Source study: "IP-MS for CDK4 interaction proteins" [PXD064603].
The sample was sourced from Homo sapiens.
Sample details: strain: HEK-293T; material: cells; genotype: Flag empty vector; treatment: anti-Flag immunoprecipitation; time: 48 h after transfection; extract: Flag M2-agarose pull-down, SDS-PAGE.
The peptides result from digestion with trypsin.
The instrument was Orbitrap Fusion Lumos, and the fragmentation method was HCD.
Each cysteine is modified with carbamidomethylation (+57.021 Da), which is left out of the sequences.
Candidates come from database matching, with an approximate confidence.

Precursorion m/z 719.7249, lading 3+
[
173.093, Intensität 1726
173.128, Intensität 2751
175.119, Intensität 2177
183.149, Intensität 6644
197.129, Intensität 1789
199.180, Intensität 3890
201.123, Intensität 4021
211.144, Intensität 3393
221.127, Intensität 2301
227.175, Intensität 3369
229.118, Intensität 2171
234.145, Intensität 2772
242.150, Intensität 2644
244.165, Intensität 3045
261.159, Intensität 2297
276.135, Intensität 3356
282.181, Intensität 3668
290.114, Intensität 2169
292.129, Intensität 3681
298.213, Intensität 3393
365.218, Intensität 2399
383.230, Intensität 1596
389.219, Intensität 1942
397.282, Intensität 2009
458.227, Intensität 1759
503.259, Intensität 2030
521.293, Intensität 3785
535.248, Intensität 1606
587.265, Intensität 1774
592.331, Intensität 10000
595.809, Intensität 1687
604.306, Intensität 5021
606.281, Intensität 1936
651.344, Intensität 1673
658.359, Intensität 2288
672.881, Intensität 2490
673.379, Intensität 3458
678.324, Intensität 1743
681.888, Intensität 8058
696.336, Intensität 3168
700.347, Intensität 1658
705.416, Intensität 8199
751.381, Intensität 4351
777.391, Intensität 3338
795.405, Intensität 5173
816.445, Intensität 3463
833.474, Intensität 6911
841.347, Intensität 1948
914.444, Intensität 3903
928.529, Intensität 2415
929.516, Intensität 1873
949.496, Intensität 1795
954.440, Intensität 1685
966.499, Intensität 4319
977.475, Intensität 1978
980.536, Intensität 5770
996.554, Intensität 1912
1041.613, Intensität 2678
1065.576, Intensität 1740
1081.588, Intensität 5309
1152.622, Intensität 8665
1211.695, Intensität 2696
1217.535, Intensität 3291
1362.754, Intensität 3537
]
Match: GSYQFLVPIATFQIASSLSK
Match probability: 0.99
Mods: none | Molecular formula: C101H157N23O29 | Explained intensity: 62% | From protein: Reduced folate transporter (SLC19A1, P41440) | Protein's organism: Homo sapiens
Interpreted peaks:
173.093  internal AT
173.128  internal SL-28
183.149  internal PI-28
197.129  internal VP
201.123  internal SL
211.144  internal PI
234.145  y2
242.150  internal QI
261.159  internal FL
276.135  internal QF
282.181  internal PIA
290.114  b3-18
292.129  internal YQ
383.230  internal PIAT
389.219  internal QFL
521.293  y5
592.331  y6
658.359  internal PIATFQ
672.881  y13-18^2
673.379  y13-17^2
678.324  b6-18
681.888  y13^2
696.336  b6
705.416  y7
777.391  b7-18
795.405  b7
816.445  y8-17
833.474  y8
980.536  y9
1081.588  y10
1152.622  y11
1362.754  y13